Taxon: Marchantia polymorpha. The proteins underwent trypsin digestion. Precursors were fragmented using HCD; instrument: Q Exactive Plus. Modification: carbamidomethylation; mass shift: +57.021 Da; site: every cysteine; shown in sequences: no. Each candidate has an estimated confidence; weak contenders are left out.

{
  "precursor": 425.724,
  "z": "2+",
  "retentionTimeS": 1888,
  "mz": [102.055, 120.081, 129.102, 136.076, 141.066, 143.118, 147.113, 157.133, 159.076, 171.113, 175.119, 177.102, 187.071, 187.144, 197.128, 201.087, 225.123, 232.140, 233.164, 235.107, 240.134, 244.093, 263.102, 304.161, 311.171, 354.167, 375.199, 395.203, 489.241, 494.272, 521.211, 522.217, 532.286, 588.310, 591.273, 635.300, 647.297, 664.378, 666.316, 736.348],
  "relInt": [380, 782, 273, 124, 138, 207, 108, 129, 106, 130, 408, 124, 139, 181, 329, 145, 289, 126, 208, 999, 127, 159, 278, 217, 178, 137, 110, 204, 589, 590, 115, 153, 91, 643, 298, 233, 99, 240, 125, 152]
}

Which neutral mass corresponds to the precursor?
The m/z less the proton mass (1.00728), all multiplied by 2, is 849.433 Da.

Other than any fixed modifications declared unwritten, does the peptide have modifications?
No, none.

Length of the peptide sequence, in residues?
Length: 8 residues.

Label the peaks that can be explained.
  175.119 y1
  232.140 y2
  395.203 y3
  494.272 y4
  664.378 y6
  187.071 b2
  244.093 b3
  159.076 a2
  136.076 imm. Y

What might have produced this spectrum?
ADGIVYGR
Match probability: 0.99